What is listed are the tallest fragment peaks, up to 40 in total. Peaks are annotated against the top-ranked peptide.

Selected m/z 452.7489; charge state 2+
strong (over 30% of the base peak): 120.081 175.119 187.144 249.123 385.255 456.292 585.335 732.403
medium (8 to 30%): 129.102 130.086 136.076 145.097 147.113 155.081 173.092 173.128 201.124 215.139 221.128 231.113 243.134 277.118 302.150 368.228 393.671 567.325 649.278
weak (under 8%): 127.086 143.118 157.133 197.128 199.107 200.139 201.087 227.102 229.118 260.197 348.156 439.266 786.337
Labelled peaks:
  456.29 y4
  120.08 imm F
  585.34 y5
  732.40 y6
  385.26 y3
  175.12 y1
  249.12 int(TF)
  145.10 a2
  221.13 int(TF-CO)
  173.09 b2
  277.12 int(FQ[Deamidated])
  368.23 y3-NH3
  302.15 b3-H2O
  155.08 b2-H2O
  231.11 int(TF-H2O)
  348.16 int(FQ[Deamidated]A)
  439.27 y4-NH3
  201.09 int(Q[Deamidated]A)
Likeliest peptide: ATFQ[Deamidated]APLR (confidence 99%)
Mods: deamidation on Q4
Calculated mass: 903.4814 Da
Intensity explained: 72%
Bonds covered: 5 of 7
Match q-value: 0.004
Residues whose order the peaks leave open: A1-T2, P6-L7

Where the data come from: Enzyme used for proteolysis: trypsin. The mass spectrometer used was Orbitrap Fusion, with HCD as the fragmentation method.